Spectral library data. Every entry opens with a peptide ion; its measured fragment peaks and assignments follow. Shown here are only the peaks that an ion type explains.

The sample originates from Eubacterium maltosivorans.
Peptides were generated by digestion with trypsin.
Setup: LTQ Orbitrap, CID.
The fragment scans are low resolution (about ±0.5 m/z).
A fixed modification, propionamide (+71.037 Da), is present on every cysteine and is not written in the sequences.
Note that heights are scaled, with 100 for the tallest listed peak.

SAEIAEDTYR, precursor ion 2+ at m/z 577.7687
288.2 37 b3
338.0 17 y2
401.2 12 b4
554.4 19 y4
683.3 47 y5
716.2 17 b7
754.4 100 y6
867.4 50 y7
Confidence: confident, 99%

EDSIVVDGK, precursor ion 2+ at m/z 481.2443
204.1 9 y2
227.1 2 b2-H2O
245.1 2 b2
314.1 3 b3-H2O
319.2 62 y3
418.2 77 y4
472.3 33 parent-H2O^2
517.3 100 y5
518.4 2 y5 isotope
630.4 5 y6
643.3 2 b6
717.4 9 y7
Confidence: confident, 99%

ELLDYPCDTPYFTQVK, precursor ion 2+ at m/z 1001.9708
453.2 5 b4-H2O
475.2 6 y4
616.2 3 b5-H2O
634.3 11 b5
635.2 6 b5 isotope
685.6 17 y11^2
731.3 5 b6
767.2 31 y12^2
880.9 12 y14^2
882.5 21 y7
883.5 7 y7 isotope
905.5 2 b7
965.5 6 y8-H2O
983.5 11 y8
993.1 6 parent-H2O^2
1020.3 4 b8
1103.4 7 b9-H2O
1352.6 6 y11-NH3
1369.5 100 y11
1381.6 3 b11
1528.7 8 b12
1856.7 5 b15
Confidence: confident, 99%

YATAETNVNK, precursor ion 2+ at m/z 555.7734
207.1 5 a2
235.2 5 b2
535.9 10 b5
546.9 100 parent-H2O^2
575.4 4 y5
637.2 4 b6
704.4 7 y6
705.3 3 y6 isotope
733.3 3 b7-H2O
775.5 3 y7
833.3 3 b8-NH3
850.6 4 b8
876.6 13 y8
Confidence: confident, 99%

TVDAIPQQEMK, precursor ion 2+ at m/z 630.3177
369.3 8 b4-H2O
482.1 31 b5-H2O
500.1 10 b5
663.4 6 y5
760.5 100 y6
873.5 15 y7
982.7 5 b9
1059.5 15 y9
Confidence: confident, 99%

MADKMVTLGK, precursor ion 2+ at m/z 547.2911
474.6 100 b9^2
482.1 55 y9^2
517.6 60 y5
538.4 59 parent-H2O^2
648.5 42 y6
947.8 42 b9
Confidence: probable, 95%